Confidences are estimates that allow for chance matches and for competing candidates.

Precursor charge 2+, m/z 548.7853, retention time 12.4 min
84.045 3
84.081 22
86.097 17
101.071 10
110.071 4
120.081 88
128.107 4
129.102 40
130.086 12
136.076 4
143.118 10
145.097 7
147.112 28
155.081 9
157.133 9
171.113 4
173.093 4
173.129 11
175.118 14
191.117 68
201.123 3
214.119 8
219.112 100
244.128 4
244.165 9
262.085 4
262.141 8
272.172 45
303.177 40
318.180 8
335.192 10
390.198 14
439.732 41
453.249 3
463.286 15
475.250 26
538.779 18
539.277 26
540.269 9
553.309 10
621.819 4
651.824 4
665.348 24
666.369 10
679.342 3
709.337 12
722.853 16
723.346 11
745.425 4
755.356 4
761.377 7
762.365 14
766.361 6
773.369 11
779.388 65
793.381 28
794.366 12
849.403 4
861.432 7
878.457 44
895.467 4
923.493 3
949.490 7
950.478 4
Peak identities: 147.112 is y1 +K, 335.192 is y3 +ST, 463.286 is y4 +K, 665.348 is y6 +SD, 779.388 is y7 +N, 390.198 is y7^2, 878.457 is y8 +V, 439.732 is y8^2, 949.490 is y9 +A, 475.250 is y9^2, 219.112 is b2 +FA, 318.180 is b3 +V, 849.403 is b8, 129.102 is y1-18, 130.086 is y1-17, 761.377 is y7-18, 861.432 is y8-17, 191.117 is a2, 540.269 is p-17^2, 143.118 is internal AV-28, 171.113 is internal AV, 214.119 is internal VN, 244.128 is internal DK, 84.081 is immonium K-17, 120.081 is immonium F
Sequence: FAVNSDKSTK
Probability: 0.99
Modifications: none
Theoretical neutral mass: 1095.5560 Da
Precursor error: +0.0 ppm
Share of listed intensity explained: 62%
Cleavages seen: 8 of 9
From protein: Uncharacterized protein (A0A7M7TCF4)
Stretches of unproven order: S5-D6

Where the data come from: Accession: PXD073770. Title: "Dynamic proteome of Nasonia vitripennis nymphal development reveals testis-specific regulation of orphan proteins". The sample was obtained from Nasonia vitripennis. Digestion: trypsin. Mass spectrometer: Q Exactive HF.